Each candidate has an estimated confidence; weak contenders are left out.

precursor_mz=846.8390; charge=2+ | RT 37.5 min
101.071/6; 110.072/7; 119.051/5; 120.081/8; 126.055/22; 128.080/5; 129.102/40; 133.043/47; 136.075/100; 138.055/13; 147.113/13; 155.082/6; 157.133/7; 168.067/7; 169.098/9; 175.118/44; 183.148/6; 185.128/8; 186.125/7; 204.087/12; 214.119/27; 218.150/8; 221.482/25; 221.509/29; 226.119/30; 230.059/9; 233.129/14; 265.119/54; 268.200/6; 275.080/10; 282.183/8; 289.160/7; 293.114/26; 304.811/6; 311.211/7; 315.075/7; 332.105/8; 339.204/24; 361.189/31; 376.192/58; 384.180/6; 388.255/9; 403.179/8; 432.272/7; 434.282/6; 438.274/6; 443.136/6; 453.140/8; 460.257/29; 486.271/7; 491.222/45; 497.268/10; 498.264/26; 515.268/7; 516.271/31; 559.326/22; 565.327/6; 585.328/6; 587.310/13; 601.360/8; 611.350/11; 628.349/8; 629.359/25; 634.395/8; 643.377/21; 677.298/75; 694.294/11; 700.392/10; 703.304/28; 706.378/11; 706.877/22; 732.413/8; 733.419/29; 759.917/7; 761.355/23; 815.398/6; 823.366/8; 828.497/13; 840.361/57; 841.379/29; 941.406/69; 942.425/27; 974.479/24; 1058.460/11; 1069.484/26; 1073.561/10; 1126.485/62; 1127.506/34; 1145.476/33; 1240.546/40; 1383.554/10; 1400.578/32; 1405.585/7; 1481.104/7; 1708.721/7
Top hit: YEC(cam)NGQTYWDSNR, confident
Modified residues: carbamidomethylation on C3; Mass error: +0.0 ppm; Bonds covered: 11 of 12; Protein match: Protein phosphatase 1 regulatory subunit 3B (PPP1R3B, Q86XI6); Residues: 214-226; Organism: Homo sapiens
Labelled peaks: 101.071 -> imm(Q), 133.043 -> imm(C(cam)), 136.075 -> imm(Y), 175.118 -> y1, 265.119 -> a2, 289.160 -> y2, 293.114 -> b2, 376.192 -> y3, 453.140 -> b3, 491.222 -> y4, 677.298 -> y5, 840.361 -> y6, 941.406 -> y7, 1069.484 -> y8, 1126.485 -> y9, 1240.546 -> y10, 1383.554 -> y11-17, 1400.578 -> y11

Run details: The sample was obtained from Homo sapiens. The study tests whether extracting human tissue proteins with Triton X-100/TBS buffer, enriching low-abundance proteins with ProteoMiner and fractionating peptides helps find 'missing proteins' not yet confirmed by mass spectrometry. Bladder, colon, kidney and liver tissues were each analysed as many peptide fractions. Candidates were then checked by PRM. Sample details: material: liver tissue; method: LC-MS/MS, Q Exactive HF. Peptide fragmentation: HCD.